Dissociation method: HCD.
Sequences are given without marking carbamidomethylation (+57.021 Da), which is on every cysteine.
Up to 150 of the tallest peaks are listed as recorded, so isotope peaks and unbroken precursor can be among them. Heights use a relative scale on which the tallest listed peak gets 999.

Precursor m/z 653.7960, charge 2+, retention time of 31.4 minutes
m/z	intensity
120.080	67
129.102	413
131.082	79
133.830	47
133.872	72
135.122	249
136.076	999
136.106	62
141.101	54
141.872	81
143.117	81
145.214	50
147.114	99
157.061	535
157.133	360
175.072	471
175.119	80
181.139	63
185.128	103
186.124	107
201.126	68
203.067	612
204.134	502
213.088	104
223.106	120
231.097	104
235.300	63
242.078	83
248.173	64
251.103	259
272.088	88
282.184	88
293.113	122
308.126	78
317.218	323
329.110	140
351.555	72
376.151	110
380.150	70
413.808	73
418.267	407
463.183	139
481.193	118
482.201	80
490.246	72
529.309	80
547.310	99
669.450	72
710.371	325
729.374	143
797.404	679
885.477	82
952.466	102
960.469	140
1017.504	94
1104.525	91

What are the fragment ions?
y1 (147.114), y2 (204.134), y3 (317.218), y4 (418.267), y5 (547.310), y6 (710.371), y7 (797.404), y8 (960.469), y9 (1017.504), y10 (1104.525), b2 (203.067), y1-H2O (129.102), y2-H2O (186.124), y5-H2O (529.309), b3-H2O (272.088), b4-H2O (329.110), a2 (175.072), internal ET-H2O (213.088), internal YS-CO (223.106), internal ET (231.097), internal YS (251.103), internal YE (293.113), internal SGY (308.126), internal SYET (481.193), imm Y (136.076)

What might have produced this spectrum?
SDSGYSYETIGK (confident, 99%)

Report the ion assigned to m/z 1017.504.
The annotation at m/z 1017.504 is y9, which stands for the last 9 residues (GYSYETIGK), charge 1+.

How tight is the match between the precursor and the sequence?
theoretical_mz=653.7935; error=+3.8 ppm.

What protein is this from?
Microtubule-associated protein 1B (MAP1B, P46821), residues 1917 to 1928.

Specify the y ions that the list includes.
y1, y2, y3, y4, y5, y6, y7, y8, y9 and y10.